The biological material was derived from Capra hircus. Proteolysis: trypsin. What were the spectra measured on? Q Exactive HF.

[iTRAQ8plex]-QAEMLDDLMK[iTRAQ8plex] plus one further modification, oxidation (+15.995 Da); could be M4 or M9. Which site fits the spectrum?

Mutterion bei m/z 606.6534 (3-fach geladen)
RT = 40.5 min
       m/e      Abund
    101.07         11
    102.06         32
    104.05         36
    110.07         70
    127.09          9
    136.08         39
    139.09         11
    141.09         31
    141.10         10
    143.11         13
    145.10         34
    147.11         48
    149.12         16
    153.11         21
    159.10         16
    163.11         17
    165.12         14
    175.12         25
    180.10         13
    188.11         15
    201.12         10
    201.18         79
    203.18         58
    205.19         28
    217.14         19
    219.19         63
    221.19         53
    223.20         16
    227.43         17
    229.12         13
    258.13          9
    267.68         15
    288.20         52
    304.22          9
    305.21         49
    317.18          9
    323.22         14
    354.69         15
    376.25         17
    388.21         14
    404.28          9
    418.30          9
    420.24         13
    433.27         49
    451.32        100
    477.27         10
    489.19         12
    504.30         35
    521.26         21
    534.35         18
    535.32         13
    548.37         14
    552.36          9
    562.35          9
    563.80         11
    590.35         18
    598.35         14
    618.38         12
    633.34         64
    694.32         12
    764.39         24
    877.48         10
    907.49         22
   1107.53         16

y2 at 598.35, b4 at 764.39 and b7 at 1107.53: consistent with M9, not with M4. The answer is M9, corresponding to [iTRAQ8plex]-QAEMLDDLM[Oxidation]K[iTRAQ8plex].

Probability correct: 99%
Peak annotations: 101.07 = imm. Q, 102.06 = imm. E, 104.05 = imm. M, 305.21 = intact tag, 433.27 = b1, 451.32 = y1, 504.30 = b2, 598.35 = y2, 633.34 = b3, 764.39 = b4, 877.48 = b5, 1107.53 = b7